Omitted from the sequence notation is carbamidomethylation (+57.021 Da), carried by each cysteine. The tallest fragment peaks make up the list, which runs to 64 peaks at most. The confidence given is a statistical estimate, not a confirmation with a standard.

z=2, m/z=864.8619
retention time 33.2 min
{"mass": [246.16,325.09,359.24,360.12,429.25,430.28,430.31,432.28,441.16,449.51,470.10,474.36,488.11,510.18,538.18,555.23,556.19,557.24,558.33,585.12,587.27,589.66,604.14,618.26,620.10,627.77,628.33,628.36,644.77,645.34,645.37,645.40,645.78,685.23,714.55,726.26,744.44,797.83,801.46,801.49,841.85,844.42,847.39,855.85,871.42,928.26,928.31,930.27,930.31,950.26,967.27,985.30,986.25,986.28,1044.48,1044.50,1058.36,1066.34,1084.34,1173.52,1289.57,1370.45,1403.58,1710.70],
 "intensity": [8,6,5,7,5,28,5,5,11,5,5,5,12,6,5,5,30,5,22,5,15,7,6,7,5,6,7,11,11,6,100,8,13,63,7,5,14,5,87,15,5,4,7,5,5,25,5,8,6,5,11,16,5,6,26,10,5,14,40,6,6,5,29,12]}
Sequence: [Gln->pyro-Glu]-QDVDDEY[Phospho]GVSQALAR 99%
Modifications: cyclisation to pyroglutamate on the N-terminus and phosphorylation on Y7
Calculated monoisotopic mass: 1727.7040 Da
Mass error: +3.0 ppm
Intensity explained: 70%
Bond coverage: 11 of 14
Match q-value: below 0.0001
From protein: SWI/SNF-related matrix-associated actin-dependent regulator of chromatin subfamily A member 4 (SMARCA4, P51532)
Location: 712-726
Taxon: Homo sapiens
Peak identities:
m/z 246.16: y2+
m/z 359.24: y3+
m/z 430.28: y4+
m/z 441.16: b4+
m/z 488.11: internal DEY[Phospho]
m/z 538.18: b5-H2O+
m/z 556.19: b5+
m/z 558.33: y5+
m/z 587.27: y10++
m/z 628.33: y6-NH3+
m/z 644.77: y11++
m/z 645.37: y6+
m/z 685.23: b6+
m/z 744.44: y7+
m/z 801.46: y8+
m/z 855.85: prec-H2O++
m/z 928.26: b7+
m/z 967.27: b8-H2O+
m/z 985.30: b8+
m/z 1044.48: y9+
m/z 1066.34: b9-H2O+
m/z 1084.34: b9+
m/z 1173.52: y10+
m/z 1403.58: y12+

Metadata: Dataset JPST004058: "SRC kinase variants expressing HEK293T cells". Sample from Homo sapiens. Sample conditions: strain: HEK293T; material: cell lysate; extract: TiO2 phosphopeptide enrichment. The peptides come from proteins digested with trypsin.